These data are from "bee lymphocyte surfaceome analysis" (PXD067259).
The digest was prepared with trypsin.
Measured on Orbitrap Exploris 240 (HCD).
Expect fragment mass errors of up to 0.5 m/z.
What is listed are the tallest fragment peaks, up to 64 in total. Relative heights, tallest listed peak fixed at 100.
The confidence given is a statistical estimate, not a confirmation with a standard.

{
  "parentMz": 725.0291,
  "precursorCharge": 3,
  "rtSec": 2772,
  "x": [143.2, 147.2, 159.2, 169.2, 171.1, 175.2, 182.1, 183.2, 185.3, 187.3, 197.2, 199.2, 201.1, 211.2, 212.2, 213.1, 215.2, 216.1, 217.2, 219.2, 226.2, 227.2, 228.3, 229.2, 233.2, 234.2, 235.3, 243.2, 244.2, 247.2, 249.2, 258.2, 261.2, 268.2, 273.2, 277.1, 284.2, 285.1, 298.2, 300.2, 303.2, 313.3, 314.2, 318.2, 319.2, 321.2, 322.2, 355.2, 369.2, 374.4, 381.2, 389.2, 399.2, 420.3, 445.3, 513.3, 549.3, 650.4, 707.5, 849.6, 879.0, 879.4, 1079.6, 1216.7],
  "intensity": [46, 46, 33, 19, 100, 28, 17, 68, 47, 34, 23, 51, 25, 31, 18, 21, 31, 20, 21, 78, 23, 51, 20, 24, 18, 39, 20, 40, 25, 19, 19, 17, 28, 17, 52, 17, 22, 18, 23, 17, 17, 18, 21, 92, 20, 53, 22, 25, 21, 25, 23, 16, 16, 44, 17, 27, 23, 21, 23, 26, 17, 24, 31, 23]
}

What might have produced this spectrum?
VAFVPISGWHGDNMLEVSSK [99%]

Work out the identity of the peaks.
- a2, 143.2
- y1, 147.2
- immonium W, 159.2
- b2, 171.1
- y2-NH3, 217.2
- y2, 234.2
- b3-H2O, 300.2
- y3-H2O, 303.2
- b3, 318.2
- y3, 321.2
- b4-H2O, 399.2
- y4, 420.3
- y5, 549.3
- y16++, 879.0
- y10, 1079.6
- y11, 1216.7

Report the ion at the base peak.
m/z 171.1 = b2; the first 2 residues (VA), charge 1+.

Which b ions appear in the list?
b2 and b3.